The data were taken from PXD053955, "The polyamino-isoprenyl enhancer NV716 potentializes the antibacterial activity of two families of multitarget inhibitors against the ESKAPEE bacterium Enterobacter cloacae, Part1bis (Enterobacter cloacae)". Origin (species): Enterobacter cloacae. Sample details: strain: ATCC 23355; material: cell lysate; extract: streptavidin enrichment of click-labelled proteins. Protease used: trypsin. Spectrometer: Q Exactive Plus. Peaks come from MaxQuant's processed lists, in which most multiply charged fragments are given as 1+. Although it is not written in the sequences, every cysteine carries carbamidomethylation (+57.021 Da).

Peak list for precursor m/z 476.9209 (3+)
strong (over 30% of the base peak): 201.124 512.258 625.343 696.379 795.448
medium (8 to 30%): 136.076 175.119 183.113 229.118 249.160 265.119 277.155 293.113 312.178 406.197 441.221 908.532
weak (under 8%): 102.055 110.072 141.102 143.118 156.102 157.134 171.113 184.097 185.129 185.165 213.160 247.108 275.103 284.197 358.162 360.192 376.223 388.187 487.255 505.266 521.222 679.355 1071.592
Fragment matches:
201.124,a2+
696.379,y6+
795.448,y7+
625.343,y5+
512.258,y4+
293.113,EY internal
265.119,EY-CO internal
229.118,b2+
908.532,y8+
312.178,y2+
136.076,immonium Y
249.160,YL-CO internal
277.155,YL internal
175.119,y1+
441.221,y3+
406.197,LEY internal
388.187,LEY-H2O internal
185.165,LV-CO internal
358.162,b3+
275.103,EY-H2O internal
213.160,LV internal
284.197,LVA internal
102.055,immonium E
157.134,AL-CO internal
376.223,YLV internal
679.355,y6-NH3+
171.113,VA internal
1071.592,y9+
143.118,VA-CO internal
185.129,AL internal
505.266,EYLV internal
521.222,b4+
110.072,immonium H
Best hit: DLEYLVALAEHR, 0.99
PTMs: none
Calculated monoisotopic mass: 1427.7409 Da
Precursor mass error: -0.0 ppm
Explained intensity: 94%
Bonds covered: 10 of 11